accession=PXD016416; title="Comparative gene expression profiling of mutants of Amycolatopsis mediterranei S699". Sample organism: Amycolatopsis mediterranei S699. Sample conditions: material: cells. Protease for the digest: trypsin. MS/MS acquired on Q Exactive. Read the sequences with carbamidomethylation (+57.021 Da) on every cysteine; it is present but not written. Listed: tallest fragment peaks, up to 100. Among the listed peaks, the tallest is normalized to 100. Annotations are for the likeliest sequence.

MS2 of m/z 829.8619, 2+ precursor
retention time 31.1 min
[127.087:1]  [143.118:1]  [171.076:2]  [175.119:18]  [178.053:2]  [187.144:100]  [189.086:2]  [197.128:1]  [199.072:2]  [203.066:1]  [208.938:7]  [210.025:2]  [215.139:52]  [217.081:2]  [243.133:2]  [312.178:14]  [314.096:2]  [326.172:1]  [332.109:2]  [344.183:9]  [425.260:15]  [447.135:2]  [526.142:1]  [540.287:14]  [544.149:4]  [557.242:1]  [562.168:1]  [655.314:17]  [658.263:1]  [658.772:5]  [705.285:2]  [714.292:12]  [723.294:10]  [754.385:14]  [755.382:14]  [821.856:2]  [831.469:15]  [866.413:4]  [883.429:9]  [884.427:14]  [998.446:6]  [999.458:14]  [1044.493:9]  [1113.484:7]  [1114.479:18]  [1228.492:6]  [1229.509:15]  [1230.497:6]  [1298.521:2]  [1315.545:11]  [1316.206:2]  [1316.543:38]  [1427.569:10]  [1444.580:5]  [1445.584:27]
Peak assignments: a2 = 187.144 | b2 = 215.139 | y1 = 175.119 | y5 = 655.314 | y3 = 425.260 | y4 = 540.287 | y2 = 312.178 | y6 = 754.385 | y12-NH3++ = 714.292 | y11 = 1315.545 | y12-NH3 = 1427.569 | y7 = 883.429 | b3 = 344.183 | y9 = 1113.484 | y8 = 998.446 | y10 = 1228.492 | y12 = 1444.580 | y7-NH3 = 866.413 | y11-NH3 = 1298.521 | internal ESD-H2O = 314.096 | internal LE = 243.133 | internal ESDD = 447.135 | internal ESD = 332.109 | internal ES-CO = 189.086 | internal ES-H2O = 199.072 | internal ES = 217.081 | b3-H2O = 326.172 | y11++ = 658.263 | y9++ = 557.242 | b2-H2O = 197.128 | internal SD = 203.066
Peptide call: TLESDDDEVDDIHR (99%)
Elemental formula: C66H103N19O31
Calculated mass: 1657.7067 Da
Error: +1.5 ppm
Intensity explained: 62%
Species: Amycolatopsis mediterranei
Order not fixed by the main ion series: T1-L2